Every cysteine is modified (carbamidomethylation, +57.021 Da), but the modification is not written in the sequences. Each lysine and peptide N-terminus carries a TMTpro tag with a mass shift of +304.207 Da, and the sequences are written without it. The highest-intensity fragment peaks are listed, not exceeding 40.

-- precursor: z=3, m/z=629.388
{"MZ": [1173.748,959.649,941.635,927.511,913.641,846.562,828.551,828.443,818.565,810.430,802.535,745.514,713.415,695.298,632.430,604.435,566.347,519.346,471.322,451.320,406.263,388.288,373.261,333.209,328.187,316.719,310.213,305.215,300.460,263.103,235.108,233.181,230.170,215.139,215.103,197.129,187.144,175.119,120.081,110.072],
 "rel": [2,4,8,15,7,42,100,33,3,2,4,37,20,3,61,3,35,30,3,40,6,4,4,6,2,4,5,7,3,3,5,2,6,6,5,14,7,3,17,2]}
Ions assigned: y1 +K 451.320 | y2 +D 566.347 | y3 +F 713.415 | y4 +D 828.443 | y5 +V 927.511 | b1 +T 406.263 | b2 +L 519.346 | b3 +L 632.430 | b4 +L 745.514 | b5 +T 846.562 | b6 +I 959.649 | b8 +VD 1173.748 | y4-H2O 810.430 | b5-H2O 828.551 | b6-H2O 941.635 | a3 604.435 | a5 818.565 | internal LT-CO 187.144 | internal LT-H2O 197.129 | internal VD 215.103 | internal LT 215.139 | internal DF-CO 235.108 | internal DF 263.103 | internal IVD 328.187 | Imm-F 120.081 | intact tag 305.215
Likeliest peptide: TLLLTIVDFDK
Conf.: very strong, 99%
Modifications: only the fixed ones
Chemical formula: C76[13C]14H150N14[15N]4O24
Calculated monoisotopic mass: 1885.1421 Da
Share of listed intensity explained: 90%
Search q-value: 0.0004
Species: Python bivittatus
Stretches of unproven order: none

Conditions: Sample species: Python bivittatus. Recorded for this sample: material: heart ventricle tissue; mixed: pooled feeding timepoints (TMT multiplex). enzyme=trypsin. The instrument in this experiment was Q Exactive HF-X. Fragments with a clear isotope pattern were recalculated as singly charged ions.